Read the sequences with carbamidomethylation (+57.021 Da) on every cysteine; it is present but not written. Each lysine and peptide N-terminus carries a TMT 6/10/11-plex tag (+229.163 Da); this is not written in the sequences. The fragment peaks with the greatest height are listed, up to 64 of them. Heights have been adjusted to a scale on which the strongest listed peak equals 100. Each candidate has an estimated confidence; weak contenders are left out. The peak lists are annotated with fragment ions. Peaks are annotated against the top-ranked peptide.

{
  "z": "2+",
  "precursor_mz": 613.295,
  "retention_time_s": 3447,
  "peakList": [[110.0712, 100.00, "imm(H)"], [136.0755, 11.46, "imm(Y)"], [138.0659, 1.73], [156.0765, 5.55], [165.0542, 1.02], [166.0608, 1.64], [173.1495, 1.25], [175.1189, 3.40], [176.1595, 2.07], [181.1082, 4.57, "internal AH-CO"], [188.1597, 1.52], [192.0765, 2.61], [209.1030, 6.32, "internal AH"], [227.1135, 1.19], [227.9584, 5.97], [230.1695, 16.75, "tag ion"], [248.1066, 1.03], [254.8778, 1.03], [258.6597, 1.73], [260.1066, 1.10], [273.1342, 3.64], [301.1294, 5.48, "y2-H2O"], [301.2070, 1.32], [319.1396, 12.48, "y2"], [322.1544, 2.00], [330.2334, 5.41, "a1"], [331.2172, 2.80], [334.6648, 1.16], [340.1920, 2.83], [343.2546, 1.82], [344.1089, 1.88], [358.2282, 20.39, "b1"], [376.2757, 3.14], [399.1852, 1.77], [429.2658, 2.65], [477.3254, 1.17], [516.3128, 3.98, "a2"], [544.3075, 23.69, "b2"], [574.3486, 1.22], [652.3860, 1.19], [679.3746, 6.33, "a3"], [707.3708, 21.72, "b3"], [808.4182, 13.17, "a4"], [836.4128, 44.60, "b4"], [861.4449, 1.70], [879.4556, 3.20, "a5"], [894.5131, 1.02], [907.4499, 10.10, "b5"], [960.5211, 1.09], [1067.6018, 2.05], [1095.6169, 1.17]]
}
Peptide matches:
1. QWYEAHY (prob. 85%)
2. something else (prob. 15%)
Modifications: only the fixed ones
Theoretical neutral mass: 1224.5767 Da
Backbone bonds with an ion: 5 of 6
Protein's organism: Drosophila melanogaster
Measured neutral mass: 1224.575 Da
Residues the ladder does not order: H6-Y7

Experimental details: Origin (species): Drosophila melanogaster. Sample conditions: material: embryos; time: 18-24 h after egg laying; extract: anti-HA immunoprecipitation; mixed conditions: BRWD3-HA IP and Oregon-R control IP, 3 replicates each. The protease used was trypsin. Instrument: Orbitrap Fusion; fragmentation: HCD.